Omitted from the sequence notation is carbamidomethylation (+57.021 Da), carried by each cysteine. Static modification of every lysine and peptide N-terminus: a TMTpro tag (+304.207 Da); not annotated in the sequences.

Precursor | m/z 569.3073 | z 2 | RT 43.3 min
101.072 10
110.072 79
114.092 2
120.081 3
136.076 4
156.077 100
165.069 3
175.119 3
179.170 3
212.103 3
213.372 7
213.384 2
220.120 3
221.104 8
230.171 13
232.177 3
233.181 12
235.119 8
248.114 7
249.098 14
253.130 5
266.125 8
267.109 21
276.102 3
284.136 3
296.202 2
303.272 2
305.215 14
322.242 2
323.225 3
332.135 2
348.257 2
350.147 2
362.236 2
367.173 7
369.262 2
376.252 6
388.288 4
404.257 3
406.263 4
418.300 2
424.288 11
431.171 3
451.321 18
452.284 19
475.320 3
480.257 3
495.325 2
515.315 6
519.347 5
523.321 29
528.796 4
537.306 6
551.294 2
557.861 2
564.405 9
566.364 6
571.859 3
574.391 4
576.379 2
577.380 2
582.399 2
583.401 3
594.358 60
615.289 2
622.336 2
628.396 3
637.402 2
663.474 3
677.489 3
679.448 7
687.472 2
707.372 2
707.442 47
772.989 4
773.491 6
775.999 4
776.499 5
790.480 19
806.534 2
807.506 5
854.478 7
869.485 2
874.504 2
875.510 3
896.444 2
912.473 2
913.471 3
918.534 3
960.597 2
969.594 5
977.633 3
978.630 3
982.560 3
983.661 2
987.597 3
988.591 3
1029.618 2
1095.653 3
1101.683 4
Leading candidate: FAALM[+15.9949]QH 98%
Modifications: oxidation on M5
Matched intensity: 63%
Order not fixed by the main ion series: none
Assigned peaks: 101.072 (imm Q) | 110.072 (imm H) | 120.081 (imm F) | 156.077 (y1+) | 266.125 (y2-H2O+) | 267.109 (y2-NH3+) | 276.102 (M[+15.9949]Q internal) | 284.136 (y2+) | 305.215 (cleaved tag) | 367.173 (y3-CH4SO+) | 424.288 (a1+) | 431.171 (y3+) | 452.284 (b1+) | 480.257 (y4-CH4SO+) | 495.325 (a2+) | 523.321 (b2+) | 537.306 (precursor-CH4SO++) | 551.294 (y5-CH4SO+) | 566.364 (a3+) | 594.358 (b3+) | 615.289 (y5+) | 622.336 (y6-CH4SO+) | 679.448 (a4+) | 707.442 (b4+) | 790.480 (b5-CH4SO+) | 854.478 (b5+) | 918.534 (b6-CH4SO+)

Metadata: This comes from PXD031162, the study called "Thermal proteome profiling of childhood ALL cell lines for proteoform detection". The sample analysed here came from Homo sapiens. Conditions of this sample: material: cells; health: childhood B cell precursor acute lymphoblastic leukemia; extract: soluble protein after heat treatment; fraction: 55. Digestion: trypsin. Recorded with HCD fragmentation (instrument: Q Exactive HF).